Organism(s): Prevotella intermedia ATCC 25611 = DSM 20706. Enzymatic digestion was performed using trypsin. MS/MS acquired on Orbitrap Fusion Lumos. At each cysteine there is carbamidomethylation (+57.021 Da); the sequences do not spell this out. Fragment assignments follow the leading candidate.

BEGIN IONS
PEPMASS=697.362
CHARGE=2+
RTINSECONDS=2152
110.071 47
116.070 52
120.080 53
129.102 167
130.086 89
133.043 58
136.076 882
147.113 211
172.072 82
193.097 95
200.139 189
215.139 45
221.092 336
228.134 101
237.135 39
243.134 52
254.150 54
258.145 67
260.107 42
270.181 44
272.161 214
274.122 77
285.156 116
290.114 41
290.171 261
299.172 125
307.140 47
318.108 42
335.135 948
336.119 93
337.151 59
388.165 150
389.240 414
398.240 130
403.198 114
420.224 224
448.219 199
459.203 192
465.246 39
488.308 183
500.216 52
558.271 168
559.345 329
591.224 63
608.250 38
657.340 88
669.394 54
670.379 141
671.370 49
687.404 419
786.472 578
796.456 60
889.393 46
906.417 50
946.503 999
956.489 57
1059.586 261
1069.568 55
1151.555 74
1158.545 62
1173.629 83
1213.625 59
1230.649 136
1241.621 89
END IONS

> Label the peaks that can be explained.
- y1 +K, 147.113
- y2 +E(me), 290.171
- y3 +V, 389.240
- y4 +V, 488.308
- y5 +A, 559.345
- y6 +Q, 687.404
- y7 +V, 786.472
- y8 +C, 946.503
- y9 +L, 1059.586
- y10 +N, 1173.629
- y11 +G, 1230.649
- b2 +YG, 221.092
- b3 +N, 335.135
- b4 +L, 448.219
- b5 +C, 608.250
- b8 +VQA, 906.417
- y1-H2O, 129.102
- y1-NH3, 130.086
- y2-H2O, 272.161
- y6-H2O, 669.394
- y6-NH3, 670.379
- y8-NH3++, 465.246
- y11-NH3, 1213.625
- b3-NH3, 318.108
- b5-NH3, 591.224
- b8-NH3, 889.393
- a2, 193.097
- a3, 307.140
- a4, 420.224
- int. GN, 172.072
- int. NL-CO, 200.139
- int. VE(me)-CO, 215.139
- int. NL, 228.134
- int. VE(me), 243.134
- int. CV, 260.107
- int. AVV, 270.181
- int. LC, 274.122
- int. GNL, 285.156
- int. VQA, 299.172
- int. NLC, 388.165
- int. VQAV, 398.240
- int. CVQA, 459.203
- Imm-C(cam), 133.043
- Imm-Y, 136.076

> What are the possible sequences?
YGNLCVQAVVE(me)K, probability 90%

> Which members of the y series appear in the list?
y1, y2, y3, y4, y5, y6, y7, y8, y9, y10 and y11.